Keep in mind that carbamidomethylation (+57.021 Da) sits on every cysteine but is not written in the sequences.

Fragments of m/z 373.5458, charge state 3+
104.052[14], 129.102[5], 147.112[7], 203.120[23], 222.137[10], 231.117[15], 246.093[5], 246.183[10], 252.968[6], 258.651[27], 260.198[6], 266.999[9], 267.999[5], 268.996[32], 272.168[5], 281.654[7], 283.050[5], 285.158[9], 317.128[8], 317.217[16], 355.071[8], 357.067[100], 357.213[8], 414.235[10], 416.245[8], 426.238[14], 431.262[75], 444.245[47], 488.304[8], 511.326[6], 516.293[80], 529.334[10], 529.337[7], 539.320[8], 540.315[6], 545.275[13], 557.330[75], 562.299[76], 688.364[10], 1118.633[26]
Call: KIDSLMNAVK (0.99)
Modified residues: none
Molecular formula: C48H87N13O15S
Precursor mass error: -0.9 ppm
Explained intensity: 52%
Bond coverage: 7 of 9
Source protein: Outer dense fiber protein 2 (ODF2, A0A8D1AI12)
Organism: Sus scrofa
Precursor neutral mass: 1117.616 Da
Residues whose order the peaks leave open: K1-D3
Ion assignments: 147.112: y1 | 246.183: y2 | 317.217: y3 | 431.262: y4 | 562.299: y5 | 281.654: y5++ | 357.213: b3 | 444.245: b4 | 557.330: b5 | 688.364: b6 | 129.102: y1-H2O | 414.235: y4-NH3 | 545.275: y5-NH3 | 426.238: b4-H2O | 539.320: b5-H2O | 529.334: a5 | 285.158: int(NAV) | 317.128: int(MNA) | 104.052: Imm-M

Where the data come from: The specimen is from Sus scrofa domesticus. Proteolytic enzyme: trypsin. Instrument of acquisition: TripleTOF 5600.